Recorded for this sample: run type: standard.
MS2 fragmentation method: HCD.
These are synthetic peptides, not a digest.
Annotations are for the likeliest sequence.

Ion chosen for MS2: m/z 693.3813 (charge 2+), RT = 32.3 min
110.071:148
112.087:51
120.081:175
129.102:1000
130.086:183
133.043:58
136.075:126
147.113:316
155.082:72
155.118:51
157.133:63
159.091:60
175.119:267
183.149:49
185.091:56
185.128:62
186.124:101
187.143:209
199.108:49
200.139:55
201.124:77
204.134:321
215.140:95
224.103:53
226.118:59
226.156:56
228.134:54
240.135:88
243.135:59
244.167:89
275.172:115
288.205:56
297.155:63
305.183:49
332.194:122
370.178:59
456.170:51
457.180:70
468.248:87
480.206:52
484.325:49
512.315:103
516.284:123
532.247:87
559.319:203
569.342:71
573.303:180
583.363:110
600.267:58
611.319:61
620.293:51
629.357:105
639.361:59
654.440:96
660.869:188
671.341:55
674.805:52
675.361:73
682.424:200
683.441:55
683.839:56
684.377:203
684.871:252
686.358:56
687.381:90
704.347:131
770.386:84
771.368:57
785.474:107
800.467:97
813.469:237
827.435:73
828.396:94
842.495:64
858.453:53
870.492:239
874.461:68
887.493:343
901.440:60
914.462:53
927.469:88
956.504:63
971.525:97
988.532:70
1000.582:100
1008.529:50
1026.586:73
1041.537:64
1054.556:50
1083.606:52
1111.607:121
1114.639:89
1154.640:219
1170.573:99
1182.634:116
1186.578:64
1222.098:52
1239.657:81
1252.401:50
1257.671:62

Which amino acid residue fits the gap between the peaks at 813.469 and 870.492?
Observed 57.023, residue mass 57.021, matched to glycine (G).

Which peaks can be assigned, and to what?
y1 +K	147.113
y2 +G	204.134
y3 +A	275.172
y4 +G	332.194
y6 +PS	516.284
y7 +G	573.303
y8 +M	704.347
y10 +GI	874.461
b4	512.315
b5 +G	569.342
b6 +I	682.424
b7 +M	813.469
b8 +G	870.492
b10 +PS	1054.556
b11 +G	1111.607
b12 +A	1182.634
b13 +G	1239.657
y1-H2O	129.102
y1-NH3	130.086
y2-H2O	186.124
y12-NH3	1083.606
b13-H2O++	611.319
a4	484.325
a7	785.474
a8	842.495
a10	1026.586
a12	1154.640
parent-H2O++	684.377
parent-NH3++	684.871
R-NH3 immonium	112.087

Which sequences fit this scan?
RELIGIMGPSGAGK
Match confidence: 0.99